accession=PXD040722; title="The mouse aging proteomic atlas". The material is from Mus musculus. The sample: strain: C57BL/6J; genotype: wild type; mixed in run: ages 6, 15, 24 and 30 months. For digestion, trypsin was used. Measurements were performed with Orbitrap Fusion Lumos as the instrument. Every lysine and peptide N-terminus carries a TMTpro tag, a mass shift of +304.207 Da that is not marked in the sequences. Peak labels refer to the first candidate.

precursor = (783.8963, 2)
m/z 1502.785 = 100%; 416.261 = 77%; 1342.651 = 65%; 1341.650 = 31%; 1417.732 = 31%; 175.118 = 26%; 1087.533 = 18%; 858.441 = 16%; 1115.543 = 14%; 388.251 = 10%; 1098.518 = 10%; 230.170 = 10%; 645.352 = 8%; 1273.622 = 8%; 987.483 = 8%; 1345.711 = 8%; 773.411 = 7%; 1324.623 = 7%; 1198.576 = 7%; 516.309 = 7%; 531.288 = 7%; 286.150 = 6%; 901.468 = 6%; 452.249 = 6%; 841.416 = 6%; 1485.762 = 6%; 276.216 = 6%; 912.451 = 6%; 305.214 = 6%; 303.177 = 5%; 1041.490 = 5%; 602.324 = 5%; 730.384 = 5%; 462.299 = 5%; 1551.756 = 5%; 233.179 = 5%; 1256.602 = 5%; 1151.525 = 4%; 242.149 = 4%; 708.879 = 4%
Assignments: y1 +R at 175.12, y2 +Q at 303.18, y3 +L at 416.26, y4 +D at 531.29, y5 +A at 602.32, y6 +Q at 730.38, y7 +Q at 858.44, y8 +E at 987.48, y9 +Q at 1115.54, b1 +M[+15.9949] at 452.25, b7 at 1151.53, y2-NH3 at 286.15, y7-NH3 at 841.42, y9-NH3 at 1098.52, b2-CH4SO at 516.31, b3-CH4SO at 645.35, b4-CH4SO at 773.41, b5-CH4SO at 901.47, b7-CH4SO at 1087.53, whole tag at 305.21
Candidates, best first:
- M[+15.9949]QEQQADLQR (99%)
Chemical formula: C57[13C]7H108N18[15N]2O23S | Monoisotopic mass: 1565.7792 Da | Intensity explained: 43% | Species: Mus musculus | Neutral mass: 1565.778 Da | Order not shown by the fragments: none